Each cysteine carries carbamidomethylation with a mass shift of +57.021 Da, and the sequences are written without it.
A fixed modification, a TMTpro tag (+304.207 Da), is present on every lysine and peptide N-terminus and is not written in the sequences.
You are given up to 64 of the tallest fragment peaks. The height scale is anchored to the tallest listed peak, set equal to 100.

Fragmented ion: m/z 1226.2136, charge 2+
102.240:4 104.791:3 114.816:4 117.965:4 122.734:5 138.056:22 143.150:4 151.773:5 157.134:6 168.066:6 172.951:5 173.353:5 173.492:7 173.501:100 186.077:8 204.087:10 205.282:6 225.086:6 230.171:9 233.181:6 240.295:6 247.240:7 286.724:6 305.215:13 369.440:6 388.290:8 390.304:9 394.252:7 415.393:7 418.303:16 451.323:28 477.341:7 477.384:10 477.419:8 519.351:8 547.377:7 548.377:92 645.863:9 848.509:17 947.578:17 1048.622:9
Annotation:
451.323 → y1 +K
548.377 → y2 +P
418.303 → b1 +L
519.351 → b2 +T
848.509 → b5 +LSE
947.578 → b6 +V
1048.622 → b7 +T
390.304 → a1
305.215 → intact tag
Suggested sequence: LTLSEVTGQGLCIGAVPK
P(correct): 90%
Molecular formula: C96[13C]14H189N23[15N]4O32S
Monoisotopic mass: 2450.4064 Da
Backbone bonds with an ion: 7 of 17
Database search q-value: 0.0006
Measured neutral mass: 2450.413 Da
Residues whose order the peaks leave open: L3-E5, G8-V16

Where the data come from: The sample derives from Mus musculus. The enzyme used for digestion was trypsin. Setup: Orbitrap Fusion, HCD.